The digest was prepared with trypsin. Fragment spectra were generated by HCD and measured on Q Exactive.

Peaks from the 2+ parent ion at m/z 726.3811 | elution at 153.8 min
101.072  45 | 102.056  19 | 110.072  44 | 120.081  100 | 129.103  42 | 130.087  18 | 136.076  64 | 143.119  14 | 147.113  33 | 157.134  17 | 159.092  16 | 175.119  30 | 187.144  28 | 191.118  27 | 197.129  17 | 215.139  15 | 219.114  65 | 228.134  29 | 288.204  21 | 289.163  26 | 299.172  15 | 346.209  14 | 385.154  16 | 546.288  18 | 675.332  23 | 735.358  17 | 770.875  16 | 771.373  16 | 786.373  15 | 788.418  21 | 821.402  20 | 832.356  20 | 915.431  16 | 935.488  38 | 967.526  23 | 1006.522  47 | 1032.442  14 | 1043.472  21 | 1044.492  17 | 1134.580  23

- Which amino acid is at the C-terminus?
  Residue: lysine (K).

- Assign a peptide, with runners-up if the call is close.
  {"FAVQAFLEAEAQK": "99%"}

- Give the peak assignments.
  120.081,imm F
219.114,b2
1006.522,y9
101.072,imm Q
129.103,y1-H2O
935.488,y8
147.113,y1
191.118,a2
1134.580,y10
675.332,y6
788.418,y7
102.056,imm E
130.087,y1-NH3
546.288,y5
299.172,internal AVQ
346.209,y3

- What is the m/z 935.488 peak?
  m/z 935.488 is labelled y8, which refers to the last 8 residues (FLEAEAQK), charge 1+.

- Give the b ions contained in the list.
  b2.

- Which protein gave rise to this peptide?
  Terpene cyclase/mutase family member (LSS, A0A8V0YMK4, Gallus gallus), residues 438 to 450; it is shared, with other genes numbering 1.